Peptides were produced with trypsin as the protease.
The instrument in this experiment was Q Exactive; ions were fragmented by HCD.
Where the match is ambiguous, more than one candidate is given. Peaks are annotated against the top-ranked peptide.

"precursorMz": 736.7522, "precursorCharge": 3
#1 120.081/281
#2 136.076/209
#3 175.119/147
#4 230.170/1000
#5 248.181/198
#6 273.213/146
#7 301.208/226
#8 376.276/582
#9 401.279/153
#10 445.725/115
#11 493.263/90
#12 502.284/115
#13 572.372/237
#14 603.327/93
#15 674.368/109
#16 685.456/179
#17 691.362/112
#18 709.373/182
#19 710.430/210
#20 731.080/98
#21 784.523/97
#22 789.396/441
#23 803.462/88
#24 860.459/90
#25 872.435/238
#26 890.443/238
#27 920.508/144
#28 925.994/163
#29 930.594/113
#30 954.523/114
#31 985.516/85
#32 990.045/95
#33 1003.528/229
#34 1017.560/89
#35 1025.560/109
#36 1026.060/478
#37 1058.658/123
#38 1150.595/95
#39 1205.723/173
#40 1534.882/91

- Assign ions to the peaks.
  120.081 → imm F
230.170 → intact tag
273.213 → a1
301.208 → b1
376.276 → y1
401.279 → y5++
502.284 → b3
572.372 → y3-NH3
603.327 → b4
674.368 → b5
685.456 → y4-NH3
710.430 → y10++
731.080 → prec-NH3+++
784.523 → y5-NH3
789.396 → b6
803.462 → y12++
872.435 → b7-H2O
890.443 → b7
930.594 → y6
954.523 → y15++
985.516 → b8-H2O
1003.528 → b8
1058.658 → y7
1150.595 → b9
1205.723 → y8
1534.882 → y11

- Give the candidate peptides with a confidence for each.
  (+229.16)-ASNTADTLFQEVLGRK(+229.16) [confident, 99%]

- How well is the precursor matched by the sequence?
  theoretical_mz=736.7511; error=+1.4 ppm.